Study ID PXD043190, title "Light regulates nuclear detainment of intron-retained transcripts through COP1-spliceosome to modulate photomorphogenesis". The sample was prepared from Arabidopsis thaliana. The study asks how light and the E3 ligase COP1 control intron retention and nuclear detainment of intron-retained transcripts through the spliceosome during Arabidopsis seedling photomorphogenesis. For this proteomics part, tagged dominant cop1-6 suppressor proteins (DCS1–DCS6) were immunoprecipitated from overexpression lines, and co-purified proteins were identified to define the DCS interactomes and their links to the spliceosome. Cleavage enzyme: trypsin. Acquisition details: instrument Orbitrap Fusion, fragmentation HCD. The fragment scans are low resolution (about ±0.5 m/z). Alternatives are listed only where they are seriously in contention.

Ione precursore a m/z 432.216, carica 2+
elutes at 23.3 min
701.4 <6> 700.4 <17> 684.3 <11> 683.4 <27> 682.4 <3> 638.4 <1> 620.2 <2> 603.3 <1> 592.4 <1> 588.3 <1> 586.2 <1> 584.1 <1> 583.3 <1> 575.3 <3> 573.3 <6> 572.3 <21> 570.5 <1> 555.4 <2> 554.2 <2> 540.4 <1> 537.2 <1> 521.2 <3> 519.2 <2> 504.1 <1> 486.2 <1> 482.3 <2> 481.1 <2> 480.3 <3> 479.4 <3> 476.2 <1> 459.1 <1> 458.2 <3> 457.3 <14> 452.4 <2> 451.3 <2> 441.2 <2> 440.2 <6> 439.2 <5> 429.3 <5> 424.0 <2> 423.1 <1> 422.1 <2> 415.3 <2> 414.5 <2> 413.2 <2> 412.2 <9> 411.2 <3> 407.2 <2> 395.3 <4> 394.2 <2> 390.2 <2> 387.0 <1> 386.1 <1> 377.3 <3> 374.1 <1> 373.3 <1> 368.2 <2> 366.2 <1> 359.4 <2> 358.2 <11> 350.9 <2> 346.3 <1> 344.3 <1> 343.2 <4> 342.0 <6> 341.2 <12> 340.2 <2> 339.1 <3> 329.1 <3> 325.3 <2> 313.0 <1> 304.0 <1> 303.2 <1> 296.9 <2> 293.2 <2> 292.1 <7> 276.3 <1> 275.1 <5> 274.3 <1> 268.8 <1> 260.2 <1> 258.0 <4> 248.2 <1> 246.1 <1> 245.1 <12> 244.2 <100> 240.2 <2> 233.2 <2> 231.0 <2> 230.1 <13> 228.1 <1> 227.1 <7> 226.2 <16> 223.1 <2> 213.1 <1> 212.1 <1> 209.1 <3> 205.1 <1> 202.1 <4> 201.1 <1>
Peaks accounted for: 226.2 y2-H2O; 244.2 y2; 275.1 b2-NH3; 292.1 b2; 343.2 y3; 440.2 y4-NH3; 441.2 y4-NH3 iso1; 457.3 y4; 458.2 y4 iso1; 521.2 b4; 572.3 y5; 573.3 y5 iso1; 682.4 y6-H2O; 683.4 y6-NH3; 684.3 y6-NH3 iso1; 700.4 y6; 701.4 y6 iso1
First choice: YQDNVPK
Match confidence: confident, 99%
Modifications: none; Chemical formula: C38H58N10O13; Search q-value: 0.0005; Order not shown by the fragments: P6-K7